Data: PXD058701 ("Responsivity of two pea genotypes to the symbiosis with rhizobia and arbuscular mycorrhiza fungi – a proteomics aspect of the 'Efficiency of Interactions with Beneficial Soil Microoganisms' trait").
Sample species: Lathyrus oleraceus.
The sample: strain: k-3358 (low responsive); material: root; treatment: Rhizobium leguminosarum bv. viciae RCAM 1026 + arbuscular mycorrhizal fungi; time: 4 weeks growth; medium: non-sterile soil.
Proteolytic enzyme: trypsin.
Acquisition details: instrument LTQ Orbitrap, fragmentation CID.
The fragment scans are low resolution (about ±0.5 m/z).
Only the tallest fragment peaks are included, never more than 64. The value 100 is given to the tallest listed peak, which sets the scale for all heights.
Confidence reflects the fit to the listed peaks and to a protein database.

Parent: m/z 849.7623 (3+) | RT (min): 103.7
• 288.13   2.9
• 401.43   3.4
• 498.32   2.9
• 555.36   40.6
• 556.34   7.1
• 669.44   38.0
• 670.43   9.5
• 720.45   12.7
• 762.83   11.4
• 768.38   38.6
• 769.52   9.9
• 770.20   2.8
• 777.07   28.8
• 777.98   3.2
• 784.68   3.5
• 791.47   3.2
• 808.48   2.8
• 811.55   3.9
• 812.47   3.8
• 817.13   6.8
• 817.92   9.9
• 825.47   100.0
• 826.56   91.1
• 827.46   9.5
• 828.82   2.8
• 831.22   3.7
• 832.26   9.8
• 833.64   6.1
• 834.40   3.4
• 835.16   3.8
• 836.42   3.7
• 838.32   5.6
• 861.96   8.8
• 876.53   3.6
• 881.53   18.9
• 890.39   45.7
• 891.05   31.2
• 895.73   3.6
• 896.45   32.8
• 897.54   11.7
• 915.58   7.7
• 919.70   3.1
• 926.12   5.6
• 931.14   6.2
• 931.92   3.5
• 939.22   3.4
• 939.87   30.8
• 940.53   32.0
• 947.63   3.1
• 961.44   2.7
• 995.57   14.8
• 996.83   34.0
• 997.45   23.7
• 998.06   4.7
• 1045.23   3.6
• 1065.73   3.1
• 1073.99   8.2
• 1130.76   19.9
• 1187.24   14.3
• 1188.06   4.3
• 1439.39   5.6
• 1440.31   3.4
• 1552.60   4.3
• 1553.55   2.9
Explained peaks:
288.13,y2
555.36,y5
669.44,y6
768.38,y7
825.47,y8
896.45,y9
995.57,y10
498.32,y10++
720.45,b12++
1552.60,b13
777.07,b13++
861.96,b15++
890.39,b16++
939.87,b17++
996.83,b18++
1073.99,b20++
1130.76,b21++
1187.24,b22++
808.48,y8-NH3
881.53,b16-H2O++
556.34,y5 isotope
670.43,y6 isotope
769.52,y7 isotope
897.54,y9 isotope
1553.55,b13 isotope
Candidate: SAWMTDEEFGREIVAGVNPGLIR, probability 99%
Modifications: none
Chemical formula: C112H175N31O35S
Theoretical neutral mass: 2546.2588 Da
Explained intensity: 61%
Cleavages seen: 10 of 22
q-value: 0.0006
Protein's organism: Pisum sativum
Observed mass: 2546.265 Da